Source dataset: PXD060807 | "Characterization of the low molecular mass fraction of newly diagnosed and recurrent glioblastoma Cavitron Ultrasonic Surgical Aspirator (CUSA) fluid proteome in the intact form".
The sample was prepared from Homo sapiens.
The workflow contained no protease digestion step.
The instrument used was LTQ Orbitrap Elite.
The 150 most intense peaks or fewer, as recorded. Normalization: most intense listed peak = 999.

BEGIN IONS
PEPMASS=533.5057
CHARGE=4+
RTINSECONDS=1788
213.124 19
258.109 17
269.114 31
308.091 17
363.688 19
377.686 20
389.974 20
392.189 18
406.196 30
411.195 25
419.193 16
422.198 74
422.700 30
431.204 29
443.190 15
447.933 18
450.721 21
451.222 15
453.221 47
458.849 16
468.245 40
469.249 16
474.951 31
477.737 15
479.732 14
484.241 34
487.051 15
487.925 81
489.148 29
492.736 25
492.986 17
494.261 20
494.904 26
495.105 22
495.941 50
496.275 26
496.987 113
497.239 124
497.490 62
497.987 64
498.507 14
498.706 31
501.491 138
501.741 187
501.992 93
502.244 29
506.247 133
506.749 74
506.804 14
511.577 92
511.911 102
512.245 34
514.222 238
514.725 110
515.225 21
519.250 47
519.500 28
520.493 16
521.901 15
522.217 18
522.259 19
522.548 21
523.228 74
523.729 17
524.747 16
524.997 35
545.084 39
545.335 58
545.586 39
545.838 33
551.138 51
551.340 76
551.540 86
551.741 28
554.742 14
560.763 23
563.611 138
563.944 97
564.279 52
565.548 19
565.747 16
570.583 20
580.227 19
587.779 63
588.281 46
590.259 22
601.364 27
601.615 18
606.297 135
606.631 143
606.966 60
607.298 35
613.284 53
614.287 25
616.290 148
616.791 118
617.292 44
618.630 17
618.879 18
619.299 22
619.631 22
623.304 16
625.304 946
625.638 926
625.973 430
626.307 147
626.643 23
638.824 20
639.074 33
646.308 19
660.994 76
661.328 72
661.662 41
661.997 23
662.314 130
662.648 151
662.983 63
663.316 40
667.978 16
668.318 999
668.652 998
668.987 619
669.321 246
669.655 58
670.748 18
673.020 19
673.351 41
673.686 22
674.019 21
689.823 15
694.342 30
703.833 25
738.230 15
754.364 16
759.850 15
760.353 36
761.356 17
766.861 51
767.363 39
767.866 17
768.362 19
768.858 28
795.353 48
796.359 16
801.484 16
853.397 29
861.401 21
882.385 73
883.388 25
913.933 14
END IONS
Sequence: GAEGQRPGFGYGGRASDYKSA [99%]
Chemical formula: C91H135N29O31; Precursor mass error: +2.7 ppm; Matched intensity: 68%; Backbone bonds with an ion: 12 of 20; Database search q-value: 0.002; Source protein: Myelin basic protein (MBP, P02686); Position in protein: 251-271; Organism: Homo sapiens; Precursor neutral mass: 2129.994 Da; Stretches of unproven order: P7-G8, G13-D17, Y18-A21
Explained peaks: y19^3 = 668.318; y19^3+i = 668.652; y18^3 = 625.304; y18^3+i = 625.638; y19^3+2i = 668.987; y18^3+2i = 625.973; y19^3+3i = 669.321; y19^4+i = 501.741; y12^2 = 616.290; y18^3+3i = 626.307; y17^3+i = 606.631; y16^3 = 563.611; y19^4 = 501.491; y17^3 = 606.297; y10^2 = 506.247; y10-18^2 = 497.239; y12^2+i = 616.791; y15^3+i = 511.911; y16^3+i = 563.944; y19^4+2i = 501.992; y15^3 = 511.577; y10^2+i = 506.749; y11^2 = 587.779; y17^3+2i = 606.966; y16^3+2i = 564.279; y15^2 = 766.861; y20^4 = 519.250; y11^2+i = 588.281; y12^2+2i = 617.292; y4 = 468.245; y15^2+i = 767.363; y17^3+3i = 607.298; y15^3+2i = 512.245; y19^4+3i = 502.244; y20^4+i = 519.500; y12^3 = 411.195; b11^2 = 560.763; b9^2 = 450.721; y15^2+3i = 768.362; y11^3 = 392.189; b3 = 258.109; y15^2+2i = 767.866; y4+i = 469.249; y9^2 = 477.737; b9^2+i = 451.222; b5 = 443.190; y13^2 = 689.823